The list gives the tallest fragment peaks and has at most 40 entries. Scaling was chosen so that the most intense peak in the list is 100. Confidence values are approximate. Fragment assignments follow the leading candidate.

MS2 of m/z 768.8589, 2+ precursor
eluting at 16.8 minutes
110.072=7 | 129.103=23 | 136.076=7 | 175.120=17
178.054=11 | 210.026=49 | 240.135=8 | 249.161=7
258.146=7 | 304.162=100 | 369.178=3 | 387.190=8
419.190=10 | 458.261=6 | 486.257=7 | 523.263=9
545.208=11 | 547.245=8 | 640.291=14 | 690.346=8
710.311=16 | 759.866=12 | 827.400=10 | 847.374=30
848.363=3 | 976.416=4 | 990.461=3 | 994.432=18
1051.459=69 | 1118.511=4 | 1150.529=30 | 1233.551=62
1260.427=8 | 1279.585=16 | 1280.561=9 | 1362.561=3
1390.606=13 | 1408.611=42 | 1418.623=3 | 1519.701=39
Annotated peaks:
  175.120 y1 +R
  304.162 y2 +E
  419.190 y3 +N(+0.98)
  547.245 y4 +Q
  710.311 y5 +Y
  847.374 y6 +H
  994.432 y7 +F
  1051.459 y8 +G
  1150.529 y9 +V
  1279.585 y10 +E
  640.291 y10 2+
  1408.611 y11 +E
  258.146 b2 +KE
  387.190 b3 +E
  486.257 b4 +V
  690.346 b6 +GF
  827.400 b7 +H
  990.461 b8 +Y
  1118.511 b9 +Q
  1233.551 b10 +N(+0.98)
  976.416 y7-H2O
  1390.606 y11-H2O
  240.135 b2-H2O
  369.178 b3-H2O
  458.261 a4
  759.866 prec-H2O 2+
  110.072 immonium H
  136.076 immonium Y
Likeliest peptide: KEEVGFHYQN(+0.98)ER - high
Modifications: deamidation on N10; Calculated monoisotopic mass: 1535.7005 Da; Precursor error: +1.8 ppm; Cleavages seen: 11 of 11; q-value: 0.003; Protein's organism: Acanthamoeba castellanii; Observed mass: 1535.703 Da

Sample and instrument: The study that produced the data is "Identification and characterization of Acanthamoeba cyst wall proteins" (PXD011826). The sample is from Acanthamoeba castellanii str. Neff. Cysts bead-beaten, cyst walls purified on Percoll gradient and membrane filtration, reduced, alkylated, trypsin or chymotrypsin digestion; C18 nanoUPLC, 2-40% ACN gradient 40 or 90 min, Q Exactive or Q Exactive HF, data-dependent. Experimental condition: strain: Neff; material: purified mature cyst walls. The proteins underwent trypsin digestion.